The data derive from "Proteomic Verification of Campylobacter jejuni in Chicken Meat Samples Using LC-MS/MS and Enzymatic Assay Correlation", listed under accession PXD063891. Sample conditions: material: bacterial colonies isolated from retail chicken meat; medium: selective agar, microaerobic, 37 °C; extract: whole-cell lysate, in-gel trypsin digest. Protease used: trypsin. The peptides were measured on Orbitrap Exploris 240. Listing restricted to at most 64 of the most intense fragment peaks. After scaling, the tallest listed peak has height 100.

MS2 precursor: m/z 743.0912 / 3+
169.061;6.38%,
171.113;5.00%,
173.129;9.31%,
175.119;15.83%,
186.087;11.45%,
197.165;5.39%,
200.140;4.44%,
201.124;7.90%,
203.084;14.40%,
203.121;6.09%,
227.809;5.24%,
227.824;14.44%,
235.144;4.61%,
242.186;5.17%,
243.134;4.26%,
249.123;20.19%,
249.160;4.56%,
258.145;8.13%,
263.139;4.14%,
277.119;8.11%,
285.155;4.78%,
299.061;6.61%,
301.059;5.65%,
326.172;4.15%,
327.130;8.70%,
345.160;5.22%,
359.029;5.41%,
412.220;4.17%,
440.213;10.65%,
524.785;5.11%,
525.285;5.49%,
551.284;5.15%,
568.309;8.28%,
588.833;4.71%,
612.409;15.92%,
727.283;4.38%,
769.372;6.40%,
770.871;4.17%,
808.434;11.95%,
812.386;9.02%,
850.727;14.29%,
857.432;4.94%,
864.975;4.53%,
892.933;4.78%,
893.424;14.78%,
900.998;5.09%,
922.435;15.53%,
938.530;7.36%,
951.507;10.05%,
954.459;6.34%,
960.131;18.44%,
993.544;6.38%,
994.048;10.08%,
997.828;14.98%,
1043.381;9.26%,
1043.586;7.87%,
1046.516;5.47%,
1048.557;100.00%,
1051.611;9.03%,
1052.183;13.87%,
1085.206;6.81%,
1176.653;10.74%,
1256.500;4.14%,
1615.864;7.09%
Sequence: KLSVALPDNLKPGAYTVVWR
Assignment confidence: 0.90
PTMs: none | Formula: C104H167N27O27 | Calculated mass: 2226.2525 Da | Precursor mass error: -0.3 ppm | Matched intensity: 44% | Order not shown by the fragments: K1-L2, S3-A5, P7-N9, G13-W19
Peak annotations: 175.12 [y1] | 242.19 [b2] | 258.15 [int. SVA] | 326.17 [int. LPD] | 327.13 [int. PDN] | 440.21 [int. LPDN] | 524.79 [y9^2] | 525.29 [y9^2 13C] | 568.31 [int. PDNLK] | 588.83 [y10^2] | 612.41 [b6] | 808.43 [y14^2] | 864.98 [y15^2] | 938.53 [b9] | 951.51 [y8] | 993.54 [y18^2] | 994.05 [y18^2 13C] | 1048.56 [y9] | 1051.61 [b10] | 1176.65 [y10] | 1615.86 [y14]